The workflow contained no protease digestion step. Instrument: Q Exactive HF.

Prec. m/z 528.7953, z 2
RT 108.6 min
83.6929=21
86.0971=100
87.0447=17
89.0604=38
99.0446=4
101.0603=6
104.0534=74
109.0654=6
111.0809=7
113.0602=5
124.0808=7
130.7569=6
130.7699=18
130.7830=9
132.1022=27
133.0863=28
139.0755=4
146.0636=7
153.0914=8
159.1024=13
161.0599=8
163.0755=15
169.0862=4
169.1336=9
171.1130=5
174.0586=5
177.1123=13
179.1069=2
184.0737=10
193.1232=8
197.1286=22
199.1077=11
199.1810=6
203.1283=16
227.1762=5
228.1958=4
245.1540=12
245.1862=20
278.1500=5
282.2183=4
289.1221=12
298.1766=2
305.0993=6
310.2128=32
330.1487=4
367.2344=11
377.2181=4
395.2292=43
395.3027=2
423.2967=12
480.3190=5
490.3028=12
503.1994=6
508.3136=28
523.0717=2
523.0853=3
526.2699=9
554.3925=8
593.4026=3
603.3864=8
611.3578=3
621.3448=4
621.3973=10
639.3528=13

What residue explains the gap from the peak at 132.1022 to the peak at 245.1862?
The difference is 113.0840, which corresponds to leucine or isoleucine (L/I), residue mass 113.0841.

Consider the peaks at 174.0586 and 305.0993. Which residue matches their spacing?
That is a gap of 131.0407, so it matches methionine (M) (residue mass 131.0405).

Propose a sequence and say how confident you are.
[+42.0106]-MMPTPVILL, 99%

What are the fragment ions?
132.1022	y_1
245.1862	y_2
554.3925	y_5
174.0586	b_1
305.0993	b_2
503.1994	b_4
227.1762	y_2-H2O
146.0636	a_1
298.1766	TPV internal
310.2128	PVI internal
330.1487	MPT internal
395.2292	PTPV internal
423.2967	PVIL internal
508.3136	PTPVI internal
621.3973	PTPVIL internal
86.0971	Imm-L/I
104.0534	Imm-M

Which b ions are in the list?
b1, b2 and b4.

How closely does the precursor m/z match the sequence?
Error in ppm: +0.1 (calculated m/z 528.7952).